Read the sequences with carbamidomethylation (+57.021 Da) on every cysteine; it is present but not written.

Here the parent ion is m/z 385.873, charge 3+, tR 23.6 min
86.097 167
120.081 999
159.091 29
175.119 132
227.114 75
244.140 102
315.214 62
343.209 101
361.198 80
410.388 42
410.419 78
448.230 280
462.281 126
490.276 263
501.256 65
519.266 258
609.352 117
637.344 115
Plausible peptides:
  SRVFFASWR: confident, 99%
PTMs: none; Chemical formula: C55H78N16O12; Backbone bonds with an ion: 7 of 8; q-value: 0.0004; From protein: Myeloperoxidase (MPO, P05164); Protein positions: 528-536; Taxon: Homo sapiens; Precursor neutral mass: 1154.597 Da; Specificity: one end was not made by the enzyme; Stretches of unproven order: S1-R2
Ions assigned: 120.08 [immonium F], 448.23 [y3], 490.28 [b4], 519.27 [y4], 175.12 [y1], 462.28 [a4], 609.35 [a5], 637.34 [b5], 244.14 [b2], 343.21 [b3], 361.20 [y2], 227.11 [b2-NH3], 501.26 [y4-H2O], 315.21 [a3], 159.09 [immonium W]

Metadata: Sample source (organism): Homo sapiens. Recorded for this sample: material: neutrophil extracellular trap proteins (nuclease-released); treatment: PMA (phorbol 12-myristate 13-acetate); dose: 50 nM; time: 4 h stimulation; medium: RPMI 1640 with 2% human AB serum. Protein cleavage by trypsin. Note that the instrument was Q Exactive.